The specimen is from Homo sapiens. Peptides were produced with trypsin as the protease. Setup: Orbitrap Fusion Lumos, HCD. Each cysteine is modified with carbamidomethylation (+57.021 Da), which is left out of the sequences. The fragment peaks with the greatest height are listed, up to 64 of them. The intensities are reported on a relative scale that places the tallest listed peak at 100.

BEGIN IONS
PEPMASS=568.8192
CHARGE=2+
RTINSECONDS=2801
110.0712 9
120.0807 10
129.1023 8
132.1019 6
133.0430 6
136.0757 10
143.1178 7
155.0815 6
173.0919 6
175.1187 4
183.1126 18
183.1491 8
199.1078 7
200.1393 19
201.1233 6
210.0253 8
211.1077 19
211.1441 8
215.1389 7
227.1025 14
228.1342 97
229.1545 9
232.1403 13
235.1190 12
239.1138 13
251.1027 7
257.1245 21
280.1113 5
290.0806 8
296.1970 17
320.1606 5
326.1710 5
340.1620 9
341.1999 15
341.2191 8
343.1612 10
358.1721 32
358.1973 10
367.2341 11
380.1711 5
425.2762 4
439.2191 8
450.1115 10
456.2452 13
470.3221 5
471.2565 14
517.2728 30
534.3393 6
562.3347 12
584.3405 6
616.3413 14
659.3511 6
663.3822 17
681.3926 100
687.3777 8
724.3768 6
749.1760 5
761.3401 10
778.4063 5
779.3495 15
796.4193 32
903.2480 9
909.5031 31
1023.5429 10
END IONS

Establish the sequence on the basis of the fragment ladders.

In neutral form, the 2+ precursor at m/z 568.8192 has a mass of 1135.624 Da.

y fragments, read from the C-terminus, starting with one water and one proton (19.018):
y2 257.1245: +238.1067 = a mass that would fit H + T
y3 358.1721: +101.0476 = T
y4 471.2565: +113.0844 = L/I
y5 584.3405: +113.0840 = L/I
y6 681.3926: +97.0521 = P
y7 796.4193: +115.0267 = D
y8 909.5031: +113.0838 = L/I
y9 1023.5429: +114.0398 = N
Subtracting the last y ion from MH+: 113.09 = L/I

The b ladder begins at 1.007 (a proton) and is read from the N-terminus:
b2 228.1342: +227.1269 = a mass that would fit A + R, or L/I + N, or Q + V
b3 341.2191: +113.0849 = L/I
b4 456.2452: +115.0261 = D

Result: LNLDPLLT[238.1067 Da], incomplete where a mass is shown. Any L could be I.

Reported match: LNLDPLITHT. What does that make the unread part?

HT weighs 238.107, for the gap of 238.1067.
Total: 1135.624 Da calculated, 1135.624 Da from the precursor.

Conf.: 99%
Fragment ions:
y6: 681.3926
b2: 228.1342
y7: 796.4193
y3: 358.1721
y8: 909.5031
y2: 257.1245
a2: 200.1393
b2-NH3: 211.1077
y6-H2O: 663.3822
y6++: 341.1999
y4: 471.2565
b4: 456.2452
y2-H2O: 239.1138
internal PLITH: 562.3347
internal NLD: 343.1612
y9: 1023.5429
imm H: 110.0712
y3-H2O: 340.1620
internal PL: 211.1441
internal PL-CO: 183.1491
b3: 341.2191
b4-NH3: 439.2191
internal IT: 215.1389
y5: 584.3405
y7-H2O: 778.4063
internal LDP: 326.1710
internal PLIT: 425.2762